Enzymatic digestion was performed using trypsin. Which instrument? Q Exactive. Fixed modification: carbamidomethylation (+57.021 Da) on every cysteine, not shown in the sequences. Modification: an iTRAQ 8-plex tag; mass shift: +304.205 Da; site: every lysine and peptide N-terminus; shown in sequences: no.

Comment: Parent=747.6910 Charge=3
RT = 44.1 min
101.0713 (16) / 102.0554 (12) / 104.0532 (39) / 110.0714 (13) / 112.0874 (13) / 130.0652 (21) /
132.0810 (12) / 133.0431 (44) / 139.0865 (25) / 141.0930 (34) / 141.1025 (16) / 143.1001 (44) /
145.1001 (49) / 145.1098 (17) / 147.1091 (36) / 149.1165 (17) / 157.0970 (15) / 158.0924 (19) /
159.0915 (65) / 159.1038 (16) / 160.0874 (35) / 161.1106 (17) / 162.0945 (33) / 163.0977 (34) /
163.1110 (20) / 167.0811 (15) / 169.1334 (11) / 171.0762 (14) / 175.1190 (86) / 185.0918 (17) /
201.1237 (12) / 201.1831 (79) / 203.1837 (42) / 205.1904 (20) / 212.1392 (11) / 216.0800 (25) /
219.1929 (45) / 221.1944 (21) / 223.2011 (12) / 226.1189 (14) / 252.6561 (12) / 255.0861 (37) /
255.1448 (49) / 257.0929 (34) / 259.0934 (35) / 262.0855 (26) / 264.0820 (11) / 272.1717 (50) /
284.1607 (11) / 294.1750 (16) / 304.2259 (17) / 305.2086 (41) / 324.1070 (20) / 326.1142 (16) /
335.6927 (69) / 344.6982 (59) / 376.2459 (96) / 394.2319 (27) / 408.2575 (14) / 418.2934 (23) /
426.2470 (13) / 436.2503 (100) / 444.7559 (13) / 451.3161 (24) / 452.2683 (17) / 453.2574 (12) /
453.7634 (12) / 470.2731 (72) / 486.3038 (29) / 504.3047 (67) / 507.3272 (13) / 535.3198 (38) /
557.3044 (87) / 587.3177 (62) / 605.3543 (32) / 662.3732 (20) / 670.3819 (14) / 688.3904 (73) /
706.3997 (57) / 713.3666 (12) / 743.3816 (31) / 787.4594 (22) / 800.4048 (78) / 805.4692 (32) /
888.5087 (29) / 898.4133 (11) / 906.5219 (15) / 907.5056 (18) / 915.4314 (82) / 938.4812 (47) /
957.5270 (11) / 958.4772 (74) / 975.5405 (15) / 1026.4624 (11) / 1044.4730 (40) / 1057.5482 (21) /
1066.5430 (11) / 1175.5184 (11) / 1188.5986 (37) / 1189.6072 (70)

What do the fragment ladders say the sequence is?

The precursor m/z of 747.6910 at charge 3+ translates to a neutral mass of 2240.051 Da.

Starting from water plus a proton (19.018), the y series reads from the C-terminus:
y1 175.1190: +156.1012 = R
y2 272.1717: +97.0527 = P
y4 470.2731: +198.1014 = a gap that may be P + T (this step gives no order)
y5 557.3044: +87.0313 = S
y6 743.3816: +186.0772 = W
y7 800.4048: +57.0232 = G
y8 915.4314: +115.0266 = tentatively D
y9 1044.4730: +129.0416 = E
y10 1175.5184: +131.0454 = M
Intact peptide (MH+) less the final y ion: 1065.54 = a stretch that the mass alone does not identify

b ladder (N-terminus first), start = proton (1.007):
b1 376.2459: +375.2386 = A with the terminal +304.21
b2 504.3047: +128.0588 = Q
b3 605.3543: +101.0496 = T
b4 706.3997: +101.0454 = T
b5 805.4692: +99.0695 = V
b6 906.5219: +101.0527 = T
b7 1066.5430: +160.0211 = C(+57.02)

The steps fix AQTTVTCME<gap 115.0266>GWS<gap 198.1014>PR, where a mass stands for residues that they leave open.

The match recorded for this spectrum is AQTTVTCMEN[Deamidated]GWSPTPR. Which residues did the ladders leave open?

Gap 115.0266 -> N[Deamidated] (115.027)
Gap 198.1014 -> PT (198.100)
Total: 2240.051 Da calculated, 2240.051 Da from the precursor.

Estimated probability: 0.99
Fragment annotation: 175.1190: y1 | 272.1717: y2 | 470.2731: y4 | 557.3044: y5 | 743.3816: y6 | 800.4048: y7 | 915.4314: y8 | 1044.4730: y9 | 1175.5184: y10 | 376.2459: b1 | 504.3047: b2 | 605.3543: b3 | 706.3997: b4 | 805.4692: b5 | 906.5219: b6 | 1066.5430: b7 | 158.0924: y1-NH3 | 255.1448: y2-NH3 | 452.2683: y4-H2O | 898.4133: y8-NH3 | 1026.4624: y9-H2O | 486.3038: b2-H2O | 688.3904: b4-H2O | 787.4594: b5-H2O | 888.5087: b6-H2O | 101.0713: imm. Q | 102.0554: imm. E | 104.0532: imm. M | 112.0874: imm. R-NH3 | 133.0431: imm. C(cam) | 159.0915: imm. W